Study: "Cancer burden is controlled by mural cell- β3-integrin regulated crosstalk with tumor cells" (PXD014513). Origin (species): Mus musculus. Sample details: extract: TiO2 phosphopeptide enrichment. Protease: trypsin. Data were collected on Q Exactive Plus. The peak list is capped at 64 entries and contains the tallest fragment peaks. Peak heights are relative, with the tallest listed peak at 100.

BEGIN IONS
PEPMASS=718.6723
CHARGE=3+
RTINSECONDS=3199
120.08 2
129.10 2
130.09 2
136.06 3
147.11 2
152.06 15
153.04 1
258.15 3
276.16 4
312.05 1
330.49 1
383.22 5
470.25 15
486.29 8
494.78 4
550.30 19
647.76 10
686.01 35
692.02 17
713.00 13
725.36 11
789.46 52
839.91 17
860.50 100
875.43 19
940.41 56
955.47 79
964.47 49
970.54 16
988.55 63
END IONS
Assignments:
860.50  y7+
955.47  b16-H3PO4++
988.55  y8+
940.41  b8-H3PO4+
789.46  y6+
686.01  prec-H3PO4+++
550.30  y9-NH3++
970.54  y8-H2O+
470.25  b4-H3PO4+
713.00  prec-NH3+++
647.76  b10++
486.29  y4+
383.22  b3-H2O+
494.78  y8++
276.16  y2+
258.15  y2-H2O+
120.08  immonium F
147.11  y1+
129.10  y1-H2O+
130.09  y1-NH3+
Sequence: FPRS[Phospho]PEEDQQAFRPLEK (99%)
Mods: phosphorylation on S4
Theoretical neutral mass: 2152.9943 Da
Intensity explained: 78%
Bonds covered: 6 of 16
Protein: Nestin (Nes, Q6P5H2)
Protein's organism: Mus musculus
Neutral mass: 2152.995 Da